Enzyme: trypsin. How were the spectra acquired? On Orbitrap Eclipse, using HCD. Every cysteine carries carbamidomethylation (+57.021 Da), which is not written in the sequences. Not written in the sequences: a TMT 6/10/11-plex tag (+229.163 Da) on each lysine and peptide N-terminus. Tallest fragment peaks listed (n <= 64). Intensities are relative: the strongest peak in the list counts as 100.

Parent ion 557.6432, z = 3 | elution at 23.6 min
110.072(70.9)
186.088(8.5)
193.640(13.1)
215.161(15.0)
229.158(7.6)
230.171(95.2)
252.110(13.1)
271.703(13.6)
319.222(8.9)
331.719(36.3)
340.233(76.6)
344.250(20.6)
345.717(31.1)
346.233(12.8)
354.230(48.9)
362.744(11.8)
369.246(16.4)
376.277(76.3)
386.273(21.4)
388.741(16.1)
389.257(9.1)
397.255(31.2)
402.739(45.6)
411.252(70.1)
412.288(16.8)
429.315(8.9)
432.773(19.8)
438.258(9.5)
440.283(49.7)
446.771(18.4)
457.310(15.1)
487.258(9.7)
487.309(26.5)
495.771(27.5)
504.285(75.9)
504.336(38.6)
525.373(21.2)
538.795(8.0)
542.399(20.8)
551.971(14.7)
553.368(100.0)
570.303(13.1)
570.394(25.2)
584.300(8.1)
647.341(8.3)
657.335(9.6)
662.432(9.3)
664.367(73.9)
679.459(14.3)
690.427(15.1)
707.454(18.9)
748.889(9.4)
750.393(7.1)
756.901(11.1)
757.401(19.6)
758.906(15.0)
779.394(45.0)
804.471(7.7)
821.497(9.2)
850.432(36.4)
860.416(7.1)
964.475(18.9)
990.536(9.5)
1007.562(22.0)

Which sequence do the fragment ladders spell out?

The neutral mass calculated from the precursor m/z 557.6432 and charge 3+ is 1669.908 Da.

Series: y; read from: C-terminus; start: water plus a proton (19.018):
y1 376.277: +357.259 = K(+229.16)
y2 504.336: +128.059 = Q
y3 664.367: +160.031 = C(+57.02)
y4 779.394: +115.027 = D
y5 850.432: +71.038 = A
y6 964.475: +114.043 = N
The whole peptide (MH+) lies 706.44 above the last y ion, matching an unassigned stretch

The b ladder begins at 1.007 (a proton) and is read from the N-terminus:
b1 386.273: +385.266 = R with the terminal +229.16
b2 457.310: +71.037 = A
b3 570.394: +113.084 = L/I
b4 707.454: +137.060 = H
b5 821.497: +114.043 = N
b 1007.562: +186.065 = a gap consistent with W, or A + D, or E + G
From the last b ion up to MH+ less water: 645.34 = an unassigned stretch

RALHNADCQK, calculated mass 1669.909 Da, is the peptide that was matched. The mass differences alone cannot distinguish L from I.

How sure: 0.99
Peak labels:
- immonium H, 110.072
- int. NA, 186.088
- b1(2+), 193.640
- b2(2+), 229.158
- cleaved tag, 230.171
- int. HN, 252.110
- b4-NH3(2+), 345.717
- b4(2+), 354.230
- y1, 376.277
- b1, 386.273
- b5-NH3(2+), 402.739
- b5(2+), 411.252
- a2, 429.315
- b6-NH3(2+), 438.258
- b2-NH3, 440.283
- b6(2+), 446.771
- b2, 457.310
- y2-NH3, 487.309
- b7-NH3(2+), 495.771
- b7(2+), 504.285
- y2, 504.336
- a3, 542.399
- parent-NH3(3+), 551.971
- b3-NH3, 553.368
- b3, 570.394
- b8(2+), 584.300
- y3-NH3, 647.341
- y3, 664.367
- a4, 679.459
- b4-NH3, 690.427
- b4, 707.454
- y4, 779.394
- b5-NH3, 804.471
- b5, 821.497
- y5, 850.432
- y6, 964.475
- b7-NH3, 990.536
- b7, 1007.562